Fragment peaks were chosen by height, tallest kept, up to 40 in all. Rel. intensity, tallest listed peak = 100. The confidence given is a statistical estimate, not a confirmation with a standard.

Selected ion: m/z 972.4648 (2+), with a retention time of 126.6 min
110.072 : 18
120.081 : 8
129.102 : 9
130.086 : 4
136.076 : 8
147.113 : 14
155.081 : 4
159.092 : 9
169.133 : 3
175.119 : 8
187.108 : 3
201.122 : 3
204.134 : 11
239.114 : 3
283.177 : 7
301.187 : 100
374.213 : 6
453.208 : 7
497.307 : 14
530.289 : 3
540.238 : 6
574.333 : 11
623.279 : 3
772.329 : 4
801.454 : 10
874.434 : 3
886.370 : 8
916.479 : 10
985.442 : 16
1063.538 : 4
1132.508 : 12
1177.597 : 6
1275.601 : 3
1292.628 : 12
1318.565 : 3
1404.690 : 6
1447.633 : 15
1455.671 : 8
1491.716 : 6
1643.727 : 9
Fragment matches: 147.113 y1 +K, 204.134 y2 +G, 301.187 y3 +P, 497.307 y5 +PV, 1404.690 y12, 1491.716 y13 +S, 453.208 b4, 540.238 b5 +S, 772.329 b7 +TM, 886.370 b8 +N, 985.442 b9 +V, 1132.508 b10 +F, 1318.565 b11 +W, 1447.633 b12 +E, 1643.727 b14 +PV, 129.102 y1-H2O, 130.086 y1-NH3, 283.177 y3-H2O, 623.279 b6-H2O, 187.108 a2, 155.081 internal PG, 201.122 internal VT, 239.114 internal TH, 110.072 Imm-H, 120.081 Imm-F, 159.092 Imm-W
Candidate sequences: {"DVTHSTMNVFWEPVPGK": 0.90}
Modified residues: none
Elemental formula: C88H130N22O26S
Intensity explained: 76%
Protein match: Collagen alpha-1(XII) chain (COL12A1, Q99715)
Protein positions: 1576-1592
Protein's organism: Homo sapiens
Observed mass: 1942.915 Da
Order not shown by the fragments: D1-H4, T6-M7, P13-V14

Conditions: organism=Homo sapiens. Recorded for this sample: material: tumor tissue; clinical group: adamantinomatous craniopharyngioma. Peptides were generated by digestion with trypsin. Fragment spectra were generated by HCD and measured on Q Exactive Plus.